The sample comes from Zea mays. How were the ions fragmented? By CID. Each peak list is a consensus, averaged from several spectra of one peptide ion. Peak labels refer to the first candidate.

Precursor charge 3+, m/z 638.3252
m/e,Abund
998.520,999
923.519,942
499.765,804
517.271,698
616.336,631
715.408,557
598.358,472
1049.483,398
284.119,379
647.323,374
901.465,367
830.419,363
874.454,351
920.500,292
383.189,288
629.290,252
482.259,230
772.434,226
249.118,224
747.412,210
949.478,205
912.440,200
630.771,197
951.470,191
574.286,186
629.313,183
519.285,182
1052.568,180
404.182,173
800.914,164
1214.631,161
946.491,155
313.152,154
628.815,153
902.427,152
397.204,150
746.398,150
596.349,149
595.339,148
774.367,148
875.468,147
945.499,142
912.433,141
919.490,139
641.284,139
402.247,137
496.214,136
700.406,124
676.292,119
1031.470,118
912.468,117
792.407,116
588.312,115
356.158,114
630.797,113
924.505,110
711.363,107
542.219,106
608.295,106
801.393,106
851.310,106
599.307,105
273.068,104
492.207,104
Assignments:
m/z 647.323: y5
m/z 874.454: y8
m/z 629.313: y5-H2O
m/z 800.914: y16 2+
m/z 1214.631: y12
m/z 946.491: y9 iso1
m/z 313.152: b4
m/z 746.398: y6
m/z 875.468: y8 iso1
m/z 945.499: y9
m/z 792.407: y16-NH3 2+
m/z 599.307: y12-NH3 2+
Putative IDs: {"(ac)-AAAGPTTSPATAGAVEELTR": 0.90}
PTMs: acetylation on the N-terminus
Formula: C80H133N23O31
Calculated monoisotopic mass: 1911.9538 Da
Intensity explained: 14%
Bonds covered: 6 of 19
Stretches of unproven order: A1-G4, P5-S8, P9-T11, G13-A14, E16-R20